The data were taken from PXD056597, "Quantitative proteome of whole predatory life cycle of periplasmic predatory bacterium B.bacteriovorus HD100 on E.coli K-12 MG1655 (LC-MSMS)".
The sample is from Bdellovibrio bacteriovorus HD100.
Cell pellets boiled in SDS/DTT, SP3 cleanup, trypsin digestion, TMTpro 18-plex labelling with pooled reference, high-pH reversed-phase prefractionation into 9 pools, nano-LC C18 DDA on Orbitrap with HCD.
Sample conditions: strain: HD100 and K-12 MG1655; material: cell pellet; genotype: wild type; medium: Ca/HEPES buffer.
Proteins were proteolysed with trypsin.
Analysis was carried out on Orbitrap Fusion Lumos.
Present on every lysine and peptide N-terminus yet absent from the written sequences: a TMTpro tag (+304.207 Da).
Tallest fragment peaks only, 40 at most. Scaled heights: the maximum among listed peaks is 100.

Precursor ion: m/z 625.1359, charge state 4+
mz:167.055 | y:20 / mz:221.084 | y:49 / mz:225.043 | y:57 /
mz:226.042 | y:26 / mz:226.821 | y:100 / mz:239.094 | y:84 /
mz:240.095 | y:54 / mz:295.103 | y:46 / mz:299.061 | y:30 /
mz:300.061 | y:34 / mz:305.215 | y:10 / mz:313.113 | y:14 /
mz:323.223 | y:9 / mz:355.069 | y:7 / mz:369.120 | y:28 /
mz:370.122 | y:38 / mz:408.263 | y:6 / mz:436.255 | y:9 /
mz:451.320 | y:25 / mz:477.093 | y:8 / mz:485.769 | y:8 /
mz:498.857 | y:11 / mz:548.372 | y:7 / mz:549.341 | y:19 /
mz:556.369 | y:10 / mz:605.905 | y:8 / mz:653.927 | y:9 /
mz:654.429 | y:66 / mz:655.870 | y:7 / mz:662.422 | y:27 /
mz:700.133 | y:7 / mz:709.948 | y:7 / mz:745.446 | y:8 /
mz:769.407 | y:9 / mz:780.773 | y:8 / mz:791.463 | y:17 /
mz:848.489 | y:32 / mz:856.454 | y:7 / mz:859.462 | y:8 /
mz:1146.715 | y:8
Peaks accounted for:
- y1, 451.320
- y3++, 498.857
- y4++, 556.369
- y5++, 605.905
- y6++, 654.429
- b1, 436.255
- b2, 549.341
- b3, 662.422
- b4, 791.463
- b5, 848.489
- y7-NH3++, 709.948
- a1, 408.263
- tag ion, 305.215
Possible identities:
1. MLIEGLTQPVDLKK, probability 99%
PTMs: only the fixed ones; Mass error: -1.0 ppm; Explained intensity: 26%; Bond coverage: 10 of 13; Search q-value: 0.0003; Neutral mass: 2496.514 Da; Order not fixed by the main ion series: L6-Q8, L12-K13